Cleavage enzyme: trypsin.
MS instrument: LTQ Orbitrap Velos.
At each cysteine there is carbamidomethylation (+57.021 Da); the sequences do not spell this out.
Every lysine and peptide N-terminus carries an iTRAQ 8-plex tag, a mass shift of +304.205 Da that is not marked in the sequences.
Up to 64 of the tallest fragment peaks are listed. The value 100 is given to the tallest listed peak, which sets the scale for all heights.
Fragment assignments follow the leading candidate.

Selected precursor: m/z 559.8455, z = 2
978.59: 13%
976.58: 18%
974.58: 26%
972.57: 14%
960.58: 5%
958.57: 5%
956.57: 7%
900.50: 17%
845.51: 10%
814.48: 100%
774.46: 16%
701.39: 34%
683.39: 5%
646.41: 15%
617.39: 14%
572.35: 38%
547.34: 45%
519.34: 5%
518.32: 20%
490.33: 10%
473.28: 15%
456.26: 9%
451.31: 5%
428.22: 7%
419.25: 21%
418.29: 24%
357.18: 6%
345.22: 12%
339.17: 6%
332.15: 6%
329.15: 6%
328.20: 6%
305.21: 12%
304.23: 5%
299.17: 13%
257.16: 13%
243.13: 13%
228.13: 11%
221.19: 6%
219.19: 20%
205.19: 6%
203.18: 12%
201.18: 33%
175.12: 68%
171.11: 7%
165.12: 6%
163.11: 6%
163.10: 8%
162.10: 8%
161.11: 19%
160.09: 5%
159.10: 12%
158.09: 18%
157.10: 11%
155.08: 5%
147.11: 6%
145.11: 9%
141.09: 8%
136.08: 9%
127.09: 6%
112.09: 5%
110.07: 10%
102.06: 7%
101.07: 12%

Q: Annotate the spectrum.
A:
m/z 101.07: imm(Q)
m/z 102.06: imm(E)
m/z 112.09: imm(R-NH3)
m/z 158.09: y(1)-NH3
m/z 175.12: y(1)
m/z 257.16: y(2)-NH3
m/z 299.17: int. VQA
m/z 328.20: y(3)-NH3
m/z 339.17: int. EVQ-H2O
m/z 345.22: y(3)
m/z 357.18: int. EVQ
m/z 418.29: b(1)
m/z 456.26: y(4)-NH3
m/z 473.28: y(4)
m/z 519.34: a(2)
m/z 547.34: b(2)
m/z 572.35: y(5)
m/z 646.41: b(3)
m/z 683.39: y(6)-H2O
m/z 701.39: y(6)
m/z 774.46: b(4)
m/z 845.51: b(5)

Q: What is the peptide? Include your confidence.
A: LEVQAVR (99%)

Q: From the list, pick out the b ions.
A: b1, b2, b3, b4 and b5.

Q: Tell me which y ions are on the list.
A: y1, y3, y4, y5 and y6.